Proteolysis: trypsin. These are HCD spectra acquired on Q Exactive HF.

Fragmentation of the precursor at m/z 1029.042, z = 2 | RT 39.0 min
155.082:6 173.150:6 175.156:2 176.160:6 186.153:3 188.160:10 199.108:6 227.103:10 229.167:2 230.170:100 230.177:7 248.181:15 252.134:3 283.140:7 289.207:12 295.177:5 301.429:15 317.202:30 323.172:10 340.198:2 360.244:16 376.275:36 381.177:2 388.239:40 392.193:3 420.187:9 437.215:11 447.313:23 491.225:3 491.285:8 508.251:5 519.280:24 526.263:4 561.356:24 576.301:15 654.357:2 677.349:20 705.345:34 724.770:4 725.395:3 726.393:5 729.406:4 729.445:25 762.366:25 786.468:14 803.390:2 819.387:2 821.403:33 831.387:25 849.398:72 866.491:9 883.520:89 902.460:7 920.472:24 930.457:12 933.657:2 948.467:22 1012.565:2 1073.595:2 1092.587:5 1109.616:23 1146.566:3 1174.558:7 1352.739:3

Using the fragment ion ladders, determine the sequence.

A neutral mass of 2056.069 Da follows from the precursor at m/z 1029.042 with charge 2+.

y fragments, read from the C-terminus, starting with one water and one proton (19.018):
y1 376.275: +357.257 = K(+229.16)
y2 447.313: +71.038 = A
y3 561.356: +114.043 = N
y5 729.445: +168.089 = a gap, perhaps A + P
y6 786.468: +57.023 = G
y7 883.520: +97.052 = P
y8 1012.565: +129.045 = E
y9 1109.616: +97.051 = P
y? 1352.739: +243.123 = a gap, perhaps R + S
Delta mass, final y ion to intact peptide (MH+): 704.34 = an unread stretch

Stepping through the b ions from the N-terminus, beginning from a proton (1.007):
b1 317.202: +316.195 = S with the terminal +229.16
b2 388.239: +71.037 = A
b3 519.280: +131.041 = M
b4 576.301: +57.021 = G
b5 705.345: +129.044 = E
b6 762.366: +57.021 = G
b7 849.398: +87.032 = S
b8 948.467: +99.069 = V
b10 1174.558: +226.091 = a gap, perhaps E + P

From these steps alone: (+229.16)-SAMGEGSVPEPG<168.089>NAK(+229.16).

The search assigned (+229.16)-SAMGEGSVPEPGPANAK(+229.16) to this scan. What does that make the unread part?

168.089 = PA (calculated 168.090)
Whole peptide: calculated 2056.066 Da, measured 2056.069.

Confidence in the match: 99%
Interpreted peaks:
m/z 155.08: internal PG
m/z 199.11: internal PE-CO
m/z 227.10: internal PE
m/z 230.17: cleaved tag
m/z 252.13: internal PGP
m/z 283.14: internal PAN
m/z 289.21: a1
m/z 317.20: b1
m/z 323.17: internal PGPA
m/z 360.24: a2
m/z 376.28: y1
m/z 381.18: internal PEPG
m/z 388.24: b2
m/z 437.22: internal PGPAN
m/z 447.31: y2
m/z 491.29: a3
m/z 508.25: internal PGPANA
m/z 519.28: b3
m/z 561.36: y3
m/z 576.30: b4
m/z 677.35: a5
m/z 705.35: b5
m/z 729.45: y5
m/z 762.37: b6
m/z 786.47: y6
m/z 821.40: a7
m/z 831.39: b7-H2O
m/z 849.40: b7
m/z 866.49: y7-NH3
m/z 883.52: y7
m/z 920.47: a8
m/z 930.46: b8-H2O
m/z 948.47: b8
m/z 1012.57: y8
m/z 1092.59: y9-NH3
m/z 1109.62: y9
m/z 1146.57: a10
m/z 1174.56: b10
m/z 1352.74: y12